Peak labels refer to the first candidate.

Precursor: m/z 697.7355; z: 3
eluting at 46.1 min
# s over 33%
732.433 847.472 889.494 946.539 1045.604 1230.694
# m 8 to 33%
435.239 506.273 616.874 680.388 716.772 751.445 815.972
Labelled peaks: 435.239 = y3 +PYR, 506.273 = y4 +A, 732.433 = y6 +LL, 847.472 = y7 +D, 946.539 = y8 +V, 1045.604 = y9 +V, 751.445 = y13++, 815.972 = y14++ +E, 889.494 = y15++ +F, 680.388 = b12++
Possible identities:
  LSIFETGIK(+57.02)VVDLLAPYR - likely, 70%
  other - unlikely, 30%
Neutral mass: 2090.185 Da

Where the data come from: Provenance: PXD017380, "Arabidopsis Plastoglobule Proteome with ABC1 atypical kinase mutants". The sample was prepared from Arabidopsis thaliana. Experimental condition: strain: Col-0; time: 2.5 weeks growth; medium: soil, 16 hour photoperiod. Proteins were cut into peptides with trypsin. The spectra were recorded on Q Exactive.